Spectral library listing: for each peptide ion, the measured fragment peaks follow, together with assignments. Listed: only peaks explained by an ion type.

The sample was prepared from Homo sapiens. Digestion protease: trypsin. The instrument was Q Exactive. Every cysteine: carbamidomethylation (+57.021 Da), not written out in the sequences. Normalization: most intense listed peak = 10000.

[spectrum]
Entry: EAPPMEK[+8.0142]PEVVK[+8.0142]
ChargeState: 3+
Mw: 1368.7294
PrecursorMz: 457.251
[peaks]
pico 102.055 intens. 2238 = a1
pico 104.053 intens. 1434 = imm(M)
pico 137.116 intens. 10000 = y1-H2O
pico 155.127 intens. 8159 = y1
pico 173.092 intens. 5605 = a2
pico 183.076 intens. 3169 = b2-H2O
pico 195.112 intens. 521 = PP internal
pico 199.108 intens. 858 = PE-CO internal
pico 201.087 intens. 1121 = b2
pico 201.106 intens. 5542 = PM-CO internal
pico 227.103 intens. 2419 = PE internal
pico 229.100 intens. 3618 = PM internal
pico 248.149 intens. 2390 = EK[+8.0142]-H2O internal
pico 254.195 intens. 3142 = y2
pico 266.159 intens. 786 = EK[+8.0142] internal
pico 280.129 intens. 1370 = b3-H2O
pico 290.183 intens. 1838 = y5++
pico 326.172 intens. 2827 = PEV internal
pico 353.264 intens. 1343 = y3
pico 358.143 intens. 2357 = PME internal
pico 358.204 intens. 2476 = y9+++
pico 390.557 intens. 3994 = y10+++
pico 413.756 intens. 849 = y7-H2O++
pico 425.239 intens. 1300 = PEVV internal
pico 455.199 intens. 936 = PPME internal
pico 488.280 intens. 2079 = y8++
pico 536.805 intens. 9883 = y9++
pico 561.349 intens. 654 = y5-H2O
pico 579.359 intens. 5449 = y5
pico 585.331 intens. 2993 = y10++
pico 591.309 intens. 1908 = PPMEK[+8.0142] internal
pico 715.470 intens. 2054 = y6
pico 826.495 intens. 600 = y7-H2O
pico 844.511 intens. 3337 = y7
pico 975.553 intens. 2324 = y8
pico 1072.603 intens. 869 = y9
Assignment confidence: 0.99

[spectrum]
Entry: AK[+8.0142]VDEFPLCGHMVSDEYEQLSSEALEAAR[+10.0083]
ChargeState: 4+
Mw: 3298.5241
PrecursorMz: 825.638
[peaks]
pico 240.098 intens. 2219 = EQ-H2O internal
pico 243.134 intens. 636 = LE internal
pico 245.076 intens. 651 = DE internal
pico 256.164 intens. 1484 = y2
pico 258.109 intens. 966 = EQ internal
pico 265.117 intens. 641 = EY-CO internal
pico 272.125 intens. 1207 = EAA internal
pico 288.119 intens. 889 = SEA internal
pico 289.212 intens. 565 = b3-H2O
pico 293.113 intens. 1875 = EY internal
pico 307.222 intens. 1088 = b3
pico 314.171 intens. 640 = EAL internal
pico 327.201 intens. 4121 = y3
pico 344.146 intens. 562 = VDE internal
pico 392.143 intens. 530 = DEF internal
pico 422.248 intens. 1175 = b4
pico 456.244 intens. 4438 = y4
pico 551.297 intens. 911 = b5
pico 569.326 intens. 4456 = y5
pico 631.800 intens. 784 = b11++
pico 640.363 intens. 6084 = y6
pico 698.365 intens. 1783 = b6
pico 746.869 intens. 560 = b13++
pico 751.390 intens. 587 = y7-H2O
pico 769.406 intens. 3684 = y7
pico 847.891 intens. 1630 = b15++
pico 856.439 intens. 6440 = y8
pico 912.411 intens. 4561 = b16++
pico 925.461 intens. 1090 = y9-H2O
pico 943.470 intens. 10000 = y9
pico 993.947 intens. 1945 = b17++
pico 994.446 intens. 3062 = b17++ isotope
pico 1056.563 intens. 2544 = y10
pico 1122.503 intens. 1038 = b19++
Assignment confidence: 0.99

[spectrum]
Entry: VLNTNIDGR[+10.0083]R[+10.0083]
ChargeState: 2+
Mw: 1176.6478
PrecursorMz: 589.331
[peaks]
pico 86.096 intens. 6621 = imm(L/I)
pico 87.055 intens. 1488 = imm(N)
pico 185.127 intens. 8821 = y1
pico 185.165 intens. 10000 = a2
pico 188.104 intens. 622 = NT-CO internal
pico 200.140 intens. 701 = LN-CO internal
pico 213.160 intens. 3868 = b2
pico 216.099 intens. 1689 = NT internal
pico 228.135 intens. 1427 = LN internal
pico 327.202 intens. 806 = b3
pico 408.258 intens. 4897 = y3
pico 426.234 intens. 1546 = y7++
pico 474.745 intens. 799 = y8-NH3++
pico 483.254 intens. 1700 = y8++
pico 505.271 intens. 1720 = y4-H2O
pico 539.797 intens. 2772 = y9++
pico 580.323 intens. 1823 = precursor-H2O++
pico 618.352 intens. 1087 = y5-H2O
Assignment confidence: 0.99

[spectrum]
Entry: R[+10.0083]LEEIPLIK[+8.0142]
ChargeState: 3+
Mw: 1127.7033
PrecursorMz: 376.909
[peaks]
pico 84.044 intens. 630 = imm(E-H2O)
pico 86.096 intens. 10000 = imm(L/I)
pico 102.055 intens. 962 = imm(E)
pico 137.117 intens. 1331 = y1-H2O
pico 155.127 intens. 1969 = y1
pico 183.149 intens. 2131 = IP-CO internal
pico 199.180 intens. 392 = LI-CO internal
pico 211.144 intens. 3911 = IP internal
pico 227.174 intens. 128 = LI internal
pico 239.678 intens. 1787 = y4++
pico 250.200 intens. 278 = y2-H2O
pico 252.206 intens. 263 = a2
pico 268.211 intens. 1975 = y2
pico 280.203 intens. 732 = b2
pico 324.229 intens. 462 = IPL internal
pico 381.248 intens. 401 = a3
pico 381.295 intens. 732 = y3
pico 409.243 intens. 2083 = b3
pico 478.348 intens. 2189 = y4
pico 510.291 intens. 2062 = a4
pico 538.287 intens. 4934 = b4
pico 623.372 intens. 313 = a5
pico 651.368 intens. 208 = b5
Assignment confidence: 0.99